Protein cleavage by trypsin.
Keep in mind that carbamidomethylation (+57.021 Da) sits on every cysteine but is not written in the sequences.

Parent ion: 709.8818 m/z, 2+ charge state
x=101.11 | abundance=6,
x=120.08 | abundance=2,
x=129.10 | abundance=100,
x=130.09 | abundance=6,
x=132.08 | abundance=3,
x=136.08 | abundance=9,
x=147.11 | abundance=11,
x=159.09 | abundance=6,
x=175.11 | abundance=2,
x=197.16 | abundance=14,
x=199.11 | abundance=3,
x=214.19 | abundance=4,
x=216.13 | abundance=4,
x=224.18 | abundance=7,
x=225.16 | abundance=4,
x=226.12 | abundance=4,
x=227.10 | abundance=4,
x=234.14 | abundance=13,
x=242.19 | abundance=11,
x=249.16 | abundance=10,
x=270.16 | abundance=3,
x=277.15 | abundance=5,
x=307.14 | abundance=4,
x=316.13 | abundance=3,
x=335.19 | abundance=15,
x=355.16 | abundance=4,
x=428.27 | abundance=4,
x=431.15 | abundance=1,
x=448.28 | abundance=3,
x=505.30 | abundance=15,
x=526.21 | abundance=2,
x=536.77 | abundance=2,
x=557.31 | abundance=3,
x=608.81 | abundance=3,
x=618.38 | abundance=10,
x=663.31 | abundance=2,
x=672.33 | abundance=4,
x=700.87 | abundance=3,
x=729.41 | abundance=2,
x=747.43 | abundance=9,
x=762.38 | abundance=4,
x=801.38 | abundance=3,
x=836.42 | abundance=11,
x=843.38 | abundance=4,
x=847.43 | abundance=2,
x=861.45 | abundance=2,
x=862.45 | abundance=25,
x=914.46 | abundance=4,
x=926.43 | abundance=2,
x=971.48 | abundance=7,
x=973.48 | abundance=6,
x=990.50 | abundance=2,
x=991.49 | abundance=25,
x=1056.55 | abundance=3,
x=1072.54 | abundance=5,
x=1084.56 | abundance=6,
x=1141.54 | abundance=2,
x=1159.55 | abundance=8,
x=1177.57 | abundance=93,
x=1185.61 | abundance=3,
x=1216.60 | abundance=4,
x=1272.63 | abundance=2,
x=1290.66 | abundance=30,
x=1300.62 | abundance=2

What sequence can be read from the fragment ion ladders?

A precursor at m/z 709.8818 with charge 2+ means a neutral mass of 1417.749 Da.

y-ion ladder, read starting at the C-terminus, from H2O plus a proton (19.018):
y1 147.11: +128.09 = K
y2 234.14: +87.03 = S
y3 335.19: +101.05 = T
y4 448.28: +113.09 = L/I
y5 505.30: +57.02 = G
y6 618.38: +113.08 = L/I
y7 747.43: +129.05 = E
y8 862.45: +115.02 = D
y9 991.49: +129.04 = E
y10 1177.57: +186.08 = W
y11 1290.66: +113.09 = L/I
End of the y ladder to MH+: 128.10 = K

b ions: N-terminus first, starting mass one proton (1.007):
b2 242.19: +241.18 = a mass that would fit K + L/I
b3 428.27: +186.08 = W
b4 557.31: +129.04 = E
b5 672.33: +115.02 = D
b6 801.38: +129.05 = E
b7 914.46: +113.08 = L/I
b8 971.48: +57.02 = G
b9 1084.56: +113.08 = L/I
b10 1185.61: +101.05 = T
b11 1272.63: +87.02 = S
Interval from the last b ion to the full peptide (MH+ less H2O): 128.12 = K

The peptide matched here is KIWEDELGLTSK; its mass is calculated as 1417.745 Da. The mass differences alone cannot distinguish L from I.

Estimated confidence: 0.99
What each peak is: 129.10 y1-18, 1177.57 y10, 1290.66 y11, 991.49 y9, 862.45 y8, 335.19 y3, 505.30 y5, 234.14 y2, 242.19 b2, 147.11 y1, 618.38 y6, 747.43 y7, 224.18 b2-18, 971.48 b8, 130.09 y1-17, 101.11 a1, 1084.56 b9, 973.48 y9-18, 159.09 Imm-W, 672.33 b5, 225.16 b2-17, 216.13 y2-18, 914.46 b7, 214.19 a2, 428.27 b3, 1185.61 b10, 448.28 y4, 700.87 precursor-18^2+, 801.38 b6, 316.13 int. WE, 557.31 b4, 1272.63 b11, 729.41 y7-18, 431.15 int. WED